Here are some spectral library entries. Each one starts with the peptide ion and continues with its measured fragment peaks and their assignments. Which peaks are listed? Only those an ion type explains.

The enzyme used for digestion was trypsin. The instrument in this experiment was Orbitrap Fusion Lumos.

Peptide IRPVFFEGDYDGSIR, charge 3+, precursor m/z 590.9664
159.076 (14) <int. EG-CO>
173.128 (30) <int. SI-CO>
175.118 (60) <y1>
183.112 (12) <int. SI-H2O>
187.071 (13) <int. EG>
197.128 (18) <int. PV>
201.123 (56) <int. SI>
240.135 (18) <int. GSI-H2O>
249.124 (16) <int. FE-CO>
253.166 (28) <b2-NH3>
258.145 (14) <int. GSI>
270.191 (15) <b2>
277.119 (13) <int. FE>
288.205 (13) <y2>
432.256 (89) <y4>
466.313 (34) <b4>
547.284 (74) <y5>
585.385 (38) <a5>
613.381 (100) <b5>
710.346 (50) <y6>
732.451 (29) <a6>
760.450 (55) <b6>
825.368 (37) <y7>
882.396 (91) <y8>
889.486 (21) <b7>
1011.439 (30) <y9>
1061.538 (42) <b9>
Confidence in the match: high, 99%

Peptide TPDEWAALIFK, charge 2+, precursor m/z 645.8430
120.080 (100) <imm. F>
129.102 (45) <y1-H2O>
130.086 (25) <y1-NH3>
147.112 (46) <y1>
159.091 (16) <imm. W>
171.112 (44) <a2>
185.092 (16) <int. PD-CO>
199.107 (29) <b2>
213.087 (44) <int. PD>
217.082 (12) <int. DE-CO>
233.165 (20) <int. IF-CO>
245.075 (9) <int. DE>
256.166 (11) <int. AAL>
261.159 (10) <int. IF>
276.170 (13) <y2-H2O>
294.181 (70) <y2>
296.123 (10) <b3-H2O>
314.135 (20) <b3>
342.130 (36) <int. PDE>
369.250 (11) <int. AALI>
407.265 (21) <y3>
443.176 (14) <b4>
520.350 (13) <y4>
528.208 (15) <int. PDEW>
591.386 (22) <y5>
595.316 (23) <y10^2+>
599.244 (8) <int. PDEWA>
662.423 (41) <y6>
670.286 (15) <int. PDEWAA>
753.316 (8) <b7-H2O>
771.331 (12) <b7>
848.500 (39) <y7>
866.408 (13) <b8-H2O>
884.414 (12) <b8>
959.527 (8) <y8-H2O>
977.548 (37) <y8>
1092.572 (54) <y9>
Confidence in the match: high, 99%

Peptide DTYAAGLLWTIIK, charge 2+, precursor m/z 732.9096
129.102 (32) <y1-H2O>
130.086 (10) <y1-NH3>
136.075 (100) <imm. Y>
147.113 (19) <y1>
159.092 (14) <imm. W>
189.086 (7) <a2>
197.129 (6) <int. TI-H2O>
199.070 (16) <b2-H2O>
207.113 (6) <int. YA-CO>
215.139 (8) <int. TI>
235.106 (9) <int. YA>
242.148 (6) <int. AGL>
260.196 (11) <y2>
362.135 (30) <b3-H2O>
373.281 (12) <y3>
380.146 (9) <b3>
383.204 (9) <int. LWT-H2O>
401.215 (31) <int. LWT>
433.172 (18) <b4-H2O>
474.329 (17) <y4>
660.407 (18) <y5>
773.495 (23) <y6>
886.573 (9) <y7>
943.599 (44) <y8>
1014.630 (32) <y9>
1085.666 (20) <y10>
Confidence in the match: high, 99%